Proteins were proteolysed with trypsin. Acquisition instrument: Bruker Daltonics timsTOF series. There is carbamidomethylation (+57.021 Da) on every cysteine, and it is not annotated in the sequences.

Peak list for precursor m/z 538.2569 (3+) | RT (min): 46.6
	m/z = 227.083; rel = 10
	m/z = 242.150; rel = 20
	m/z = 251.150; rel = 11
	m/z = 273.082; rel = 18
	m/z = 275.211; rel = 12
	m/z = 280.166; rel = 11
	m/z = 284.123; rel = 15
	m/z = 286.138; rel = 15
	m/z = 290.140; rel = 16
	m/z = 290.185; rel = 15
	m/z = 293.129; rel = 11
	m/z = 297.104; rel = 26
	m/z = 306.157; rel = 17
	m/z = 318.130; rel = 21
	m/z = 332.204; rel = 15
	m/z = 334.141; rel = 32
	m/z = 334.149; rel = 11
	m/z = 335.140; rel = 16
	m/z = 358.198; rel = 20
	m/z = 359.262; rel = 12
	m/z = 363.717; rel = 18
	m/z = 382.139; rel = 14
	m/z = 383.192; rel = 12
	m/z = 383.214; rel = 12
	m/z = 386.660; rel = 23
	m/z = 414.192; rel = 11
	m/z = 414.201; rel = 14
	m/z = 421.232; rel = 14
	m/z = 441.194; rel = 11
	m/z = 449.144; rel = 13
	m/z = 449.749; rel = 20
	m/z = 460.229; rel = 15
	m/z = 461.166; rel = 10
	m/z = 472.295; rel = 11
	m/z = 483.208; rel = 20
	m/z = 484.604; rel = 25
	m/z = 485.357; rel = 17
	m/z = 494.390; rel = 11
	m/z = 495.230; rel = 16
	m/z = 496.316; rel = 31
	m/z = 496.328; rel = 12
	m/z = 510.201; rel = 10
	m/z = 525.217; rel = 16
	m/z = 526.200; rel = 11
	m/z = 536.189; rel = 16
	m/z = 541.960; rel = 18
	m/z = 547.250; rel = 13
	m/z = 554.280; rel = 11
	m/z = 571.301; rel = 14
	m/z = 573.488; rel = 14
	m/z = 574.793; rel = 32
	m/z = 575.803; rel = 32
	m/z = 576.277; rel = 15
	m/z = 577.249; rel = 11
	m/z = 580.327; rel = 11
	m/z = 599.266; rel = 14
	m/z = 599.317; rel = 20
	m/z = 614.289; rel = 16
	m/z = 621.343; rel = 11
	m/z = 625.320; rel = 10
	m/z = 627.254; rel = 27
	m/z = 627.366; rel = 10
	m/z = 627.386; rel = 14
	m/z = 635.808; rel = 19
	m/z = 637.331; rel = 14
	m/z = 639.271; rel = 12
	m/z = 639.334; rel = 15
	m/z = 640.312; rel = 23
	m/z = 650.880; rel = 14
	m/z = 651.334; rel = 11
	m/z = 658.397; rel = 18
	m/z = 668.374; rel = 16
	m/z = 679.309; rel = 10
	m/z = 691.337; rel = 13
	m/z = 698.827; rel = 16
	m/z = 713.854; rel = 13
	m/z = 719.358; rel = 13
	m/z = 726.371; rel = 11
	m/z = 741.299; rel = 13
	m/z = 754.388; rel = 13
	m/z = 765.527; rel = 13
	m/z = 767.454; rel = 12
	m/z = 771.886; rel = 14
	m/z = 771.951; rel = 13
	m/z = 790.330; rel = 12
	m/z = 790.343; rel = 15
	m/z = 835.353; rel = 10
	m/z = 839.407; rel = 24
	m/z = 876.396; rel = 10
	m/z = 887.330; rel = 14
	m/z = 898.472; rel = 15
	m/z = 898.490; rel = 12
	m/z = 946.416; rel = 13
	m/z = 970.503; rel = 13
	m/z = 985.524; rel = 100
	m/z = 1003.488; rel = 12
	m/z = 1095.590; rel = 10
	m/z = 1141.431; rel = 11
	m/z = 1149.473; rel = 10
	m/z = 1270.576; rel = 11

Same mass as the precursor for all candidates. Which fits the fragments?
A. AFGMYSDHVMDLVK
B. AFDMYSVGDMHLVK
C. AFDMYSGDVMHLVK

Candidate C: AFDMYSGDVMHLVK. Count of matched b and y ions: 2 for A, 9 for B and 12 for C.

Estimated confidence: very strong
Explained peaks: 334.14 = b3, 359.26 = y3, 363.72 = y6^2+, 421.23 = y7^2+, 449.75 = y8^2+, 496.33 = y4, 574.79 = y10^2+, 627.37 = y5, 640.31 = y11^2+, 887.33 = b8, 898.49 = y8, 985.52 = y9